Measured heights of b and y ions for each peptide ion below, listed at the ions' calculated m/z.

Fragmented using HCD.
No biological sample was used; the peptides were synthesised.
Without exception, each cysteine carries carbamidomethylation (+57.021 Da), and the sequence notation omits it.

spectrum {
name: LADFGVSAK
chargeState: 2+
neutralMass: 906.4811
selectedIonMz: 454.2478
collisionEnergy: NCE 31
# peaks
peak 147.113 153 y_1
peak 185.128 602 b_2
peak 218.150 113 y_2
peak 300.155 210 b_3
peak 304.674 8 y_6++
peak 305.182 473 y_3
peak 362.187 6 y_7++
peak 397.706 2 y_8++
peak 404.250 64 y_4
peak 447.224 8 b_4
peak 461.272 316 y_5
peak 504.245 7 b_5
peak 608.340 412 y_6
peak 723.367 1000 y_7
peak 794.404 694 y_8
}

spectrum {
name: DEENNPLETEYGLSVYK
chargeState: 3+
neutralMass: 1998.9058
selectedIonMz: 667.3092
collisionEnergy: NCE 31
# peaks
peak 147.113 1000 y_1
peak 245.077 711 b_2
peak 310.176 707 y_2
peak 374.119 97 b_3
peak 409.245 311 y_3
peak 415.226 78 y_7++
peak 488.162 97 b_4
peak 496.277 696 y_4
peak 602.205 783 b_5
peak 609.361 237 y_5
peak 666.382 864 y_6
peak 699.258 113 b_6
peak 812.342 223 b_7
peak 829.445 756 y_7
peak 941.385 121 b_8
peak 942.947 71 y_16++
peak 958.488 111 y_8
peak 1059.536 409 y_9
peak 1188.578 737 y_10
}

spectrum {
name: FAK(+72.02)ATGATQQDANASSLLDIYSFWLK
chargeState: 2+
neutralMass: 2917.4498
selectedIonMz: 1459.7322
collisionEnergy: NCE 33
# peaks
peak 147.113 49 y_1
peak 260.197 168 y_2
peak 419.229 1000 b_3
peak 446.276 374 y_3
peak 490.266 220 b_4
peak 593.345 296 y_4
peak 648.335 132 b_6
peak 680.377 491 y_5
peak 843.440 579 y_6
peak 956.524 288 y_7
peak 1071.551 371 y_8
peak 1184.635 271 y_9
peak 1297.719 109 y_10
peak 1384.751 266 y_11
peak 1471.783 250 y_12
peak 1542.820 158 y_13
peak 1656.863 191 y_14
peak 1727.900 137 y_15
peak 1842.927 118 y_16
}